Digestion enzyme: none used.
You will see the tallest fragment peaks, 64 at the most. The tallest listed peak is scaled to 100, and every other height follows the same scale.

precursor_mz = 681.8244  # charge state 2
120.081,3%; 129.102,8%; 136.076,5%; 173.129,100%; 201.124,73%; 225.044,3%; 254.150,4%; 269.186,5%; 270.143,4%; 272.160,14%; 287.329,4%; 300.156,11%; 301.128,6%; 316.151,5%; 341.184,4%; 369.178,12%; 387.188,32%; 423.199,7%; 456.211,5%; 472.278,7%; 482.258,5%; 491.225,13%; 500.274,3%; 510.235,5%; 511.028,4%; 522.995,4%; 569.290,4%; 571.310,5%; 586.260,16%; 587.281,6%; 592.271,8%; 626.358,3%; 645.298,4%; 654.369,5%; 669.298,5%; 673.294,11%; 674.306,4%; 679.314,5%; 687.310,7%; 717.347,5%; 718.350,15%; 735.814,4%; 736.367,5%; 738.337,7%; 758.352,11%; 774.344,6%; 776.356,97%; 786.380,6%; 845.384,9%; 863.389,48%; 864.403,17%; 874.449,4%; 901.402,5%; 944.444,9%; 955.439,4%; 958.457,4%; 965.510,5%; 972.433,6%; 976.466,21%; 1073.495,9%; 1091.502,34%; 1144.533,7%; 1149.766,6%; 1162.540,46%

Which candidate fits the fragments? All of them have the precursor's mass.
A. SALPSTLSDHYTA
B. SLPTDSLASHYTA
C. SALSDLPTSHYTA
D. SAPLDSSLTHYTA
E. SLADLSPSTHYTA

SLADLSPSTHYTA, option E. Matched b and y ions stand at 3 for A, 3 for B, 5 for C, 2 for D and 12 for E.

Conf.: 99%
Ion assignments:
173.129  a2+
776.356  y7+
201.124  b2+
863.389  y8+
1162.540  y11+
1091.502  y10+
387.188  b4+
976.466  y9+
586.260  internal-PSTHY
272.160  b3+
491.225  y4+
369.178  b4-H2O+
300.156  internal-LAD
758.352  y7-H2O+
1073.495  y10-H2O+
845.384  y8-H2O+
592.271  y5+
1144.533  y11-H2O+
423.199  y8-H2O++
472.278  a5+
687.310  internal-PSTHYT
301.128  internal-HY
316.151  internal-DLS
482.258  b5-H2O+
679.314  y6+
136.076  Imm-Y
254.150  b3-H2O+
958.457  y9-H2O+
569.290  b6-H2O+
500.274  b5+